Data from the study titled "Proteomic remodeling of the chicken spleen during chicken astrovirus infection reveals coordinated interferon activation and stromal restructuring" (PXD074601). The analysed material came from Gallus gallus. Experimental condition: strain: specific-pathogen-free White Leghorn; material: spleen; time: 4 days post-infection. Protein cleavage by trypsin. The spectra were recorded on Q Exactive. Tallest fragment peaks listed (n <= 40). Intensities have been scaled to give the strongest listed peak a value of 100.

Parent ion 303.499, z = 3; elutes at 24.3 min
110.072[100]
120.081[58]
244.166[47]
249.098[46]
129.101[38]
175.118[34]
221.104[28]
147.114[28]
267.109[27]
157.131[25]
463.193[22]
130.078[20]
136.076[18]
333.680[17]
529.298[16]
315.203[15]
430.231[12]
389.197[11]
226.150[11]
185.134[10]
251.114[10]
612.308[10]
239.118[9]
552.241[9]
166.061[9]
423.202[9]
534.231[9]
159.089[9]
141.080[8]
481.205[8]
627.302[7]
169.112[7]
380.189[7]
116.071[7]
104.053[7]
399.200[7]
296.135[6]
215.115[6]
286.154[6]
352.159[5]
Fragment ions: 147.11 -> y1, 244.17 -> y2, 315.20 -> y3, 430.23 -> y4, 529.30 -> y5, 333.68 -> y6(2+), 380.19 -> b3, 129.10 -> y1-H2O, 389.20 -> y7-H2O(2+), 352.16 -> int. HVD, 423.20 -> int. HVDA, 481.21 -> int. EHVD, 110.07 -> H immonium
Interpretation: LEHVDAPK - 99%
Modified residues: none; Chemical formula: C40H65N11O13; Cleavages seen: 6 of 7; Protein match: E3 SUMO-protein ligase RanBP2 (LOC776067, A0A8V0YKW9); Residues: 1493-1500; Neutral mass: 907.475 Da; Residues whose order the peaks leave open: L1-E2